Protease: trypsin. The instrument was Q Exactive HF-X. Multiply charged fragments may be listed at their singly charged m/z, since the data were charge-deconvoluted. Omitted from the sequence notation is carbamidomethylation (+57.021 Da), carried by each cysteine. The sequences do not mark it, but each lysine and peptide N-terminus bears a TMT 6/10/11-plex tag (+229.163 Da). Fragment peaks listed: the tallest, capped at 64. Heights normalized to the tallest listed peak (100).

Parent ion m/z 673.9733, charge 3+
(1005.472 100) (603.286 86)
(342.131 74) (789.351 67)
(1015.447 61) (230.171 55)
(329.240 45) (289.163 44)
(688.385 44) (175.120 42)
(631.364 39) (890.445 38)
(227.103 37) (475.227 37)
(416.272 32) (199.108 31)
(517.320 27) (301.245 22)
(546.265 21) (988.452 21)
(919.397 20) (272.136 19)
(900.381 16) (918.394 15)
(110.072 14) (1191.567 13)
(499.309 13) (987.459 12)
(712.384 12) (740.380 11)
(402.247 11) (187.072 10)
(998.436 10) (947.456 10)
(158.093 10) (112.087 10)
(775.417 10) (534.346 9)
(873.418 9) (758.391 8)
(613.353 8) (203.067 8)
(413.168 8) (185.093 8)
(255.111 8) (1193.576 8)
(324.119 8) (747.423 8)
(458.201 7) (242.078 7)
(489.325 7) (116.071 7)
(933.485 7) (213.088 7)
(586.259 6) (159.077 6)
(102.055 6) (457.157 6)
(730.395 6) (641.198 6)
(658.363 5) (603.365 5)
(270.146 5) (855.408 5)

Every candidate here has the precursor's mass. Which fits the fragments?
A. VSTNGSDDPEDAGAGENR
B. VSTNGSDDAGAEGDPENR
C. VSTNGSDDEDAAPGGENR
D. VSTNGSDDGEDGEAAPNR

Candidate A: VSTNGSDDPEDAGAGENR. Matched b and y fragment ions: 16 for A, 11 for B, 12 for C and 11 for D.

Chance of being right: 0.99
What each peak is:
  102.055 immonium E
  112.087 immonium R-NH3
  158.093 y1-NH3
  159.077 DA-CO internal
  175.120 y1
  185.093 DP-CO internal
  187.072 DA internal
  199.108 PE-CO internal
  203.067 SD internal
  213.088 DP internal
  227.103 PE internal
  230.171 tag ion
  272.136 y2-NH3
  289.163 y2
  301.245 a1
  324.119 DPE-H2O internal
  329.240 b1
  342.131 DPE internal
  413.168 PEDA internal
  416.272 b2
  457.157 DDPE internal
  458.201 y4-NH3
  475.227 y4
  489.325 a3
  499.309 b3-H2O
  517.320 b3
  546.265 y5
  586.259 y6-NH3
  603.286 y6
  603.365 a4
  613.353 b4-H2O
  631.364 b4
  688.385 b5
  747.423 a6
  758.391 b6-NH3
  775.417 b6
  789.351 y8
  873.418 b7-NH3
  890.445 b7
  900.381 y9-H2O
  918.394 y9
  987.459 b8-H2O
  988.452 b8-NH3
  1005.472 b8
  1015.447 y10